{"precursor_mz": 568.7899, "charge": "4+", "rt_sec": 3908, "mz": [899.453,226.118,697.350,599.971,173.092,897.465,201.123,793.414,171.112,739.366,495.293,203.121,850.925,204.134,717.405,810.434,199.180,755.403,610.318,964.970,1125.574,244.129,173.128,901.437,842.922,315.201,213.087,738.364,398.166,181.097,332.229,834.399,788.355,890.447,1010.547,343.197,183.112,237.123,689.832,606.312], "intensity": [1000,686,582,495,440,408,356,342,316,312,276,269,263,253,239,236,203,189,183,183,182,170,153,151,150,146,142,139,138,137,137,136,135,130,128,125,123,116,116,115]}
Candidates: {"ATAVMPDGQFKDISLSDYKGK via the M+1 peak": 0.90}
Elemental formula: C100H159N25O33S | Calculated monoisotopic mass: 2270.1253 Da | Share of listed intensity explained: 76% | Bond coverage: 15 of 20 | Protein match: Peroxiredoxin-1 (PRDX1, Q06830) | Location: 17-37 | Taxon: Homo sapiens | Precursor neutral mass: 2271.130 Da (M+1 peak)
Peak assignments: 171.11 = int AV, 173.09 = b2, 173.13 = int IS-CO, 183.11 = int IS-H2O, 201.12 = int IS, 204.13 = y2, 213.09 = int PD, 226.12 = b3-H2O, 244.13 = b3, 315.20 = y3-NH3, 332.23 = y3, 343.20 = b4, 398.17 = int PDGQ, 495.29 = y4, 599.97 = y16³⁺, 610.32 = y5, 697.35 = y6, 793.41 = y14²⁺, 810.43 = y7, 850.93 = y15²⁺, 890.45 = y16-H2O²⁺, 897.47 = y8, 899.45 = y16²⁺, 964.97 = y17²⁺, 1010.55 = y9, 1125.57 = y10

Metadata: The sample under study is from Homo sapiens. Conditions of this sample: material: lung tissue; clinical group: lung adenocarcinoma tumor; method: nanoLC-MS/MS, Q Exactive Plus, data-dependent, label-free. The protease here was trypsin. Which fragmentation method? HCD.